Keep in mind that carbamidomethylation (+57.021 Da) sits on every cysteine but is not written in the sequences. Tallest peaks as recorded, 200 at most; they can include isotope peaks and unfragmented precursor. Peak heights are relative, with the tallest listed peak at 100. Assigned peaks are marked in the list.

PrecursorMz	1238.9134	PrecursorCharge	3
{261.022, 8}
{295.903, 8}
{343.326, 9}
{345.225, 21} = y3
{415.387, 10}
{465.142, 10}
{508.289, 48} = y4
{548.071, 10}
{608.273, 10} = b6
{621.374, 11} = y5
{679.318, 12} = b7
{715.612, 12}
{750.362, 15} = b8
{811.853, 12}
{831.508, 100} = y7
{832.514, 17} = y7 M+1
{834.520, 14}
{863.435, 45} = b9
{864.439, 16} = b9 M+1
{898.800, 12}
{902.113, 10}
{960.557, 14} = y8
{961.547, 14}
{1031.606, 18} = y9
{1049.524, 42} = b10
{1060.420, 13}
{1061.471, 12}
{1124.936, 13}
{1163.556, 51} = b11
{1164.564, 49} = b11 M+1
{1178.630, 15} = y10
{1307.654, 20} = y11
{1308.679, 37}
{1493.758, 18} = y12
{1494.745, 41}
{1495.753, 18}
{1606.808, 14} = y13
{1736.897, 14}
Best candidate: DGLNHAAAIWNPEGDM(+15.99)GDVEIWEM(+15.99)AEPLLYLGR (0.99)
Calculated mass: 3713.7130 Da
Bond coverage: 16 of 32
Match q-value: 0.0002
Observed mass: 3713.718 Da
Stretches of unproven order: D1-A6, P12-E20, P27-L28, L31-R33

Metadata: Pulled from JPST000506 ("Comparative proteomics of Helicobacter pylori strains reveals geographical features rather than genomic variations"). Experimental condition: organism: Helicobacter pylori. For digestion, trypsin was used.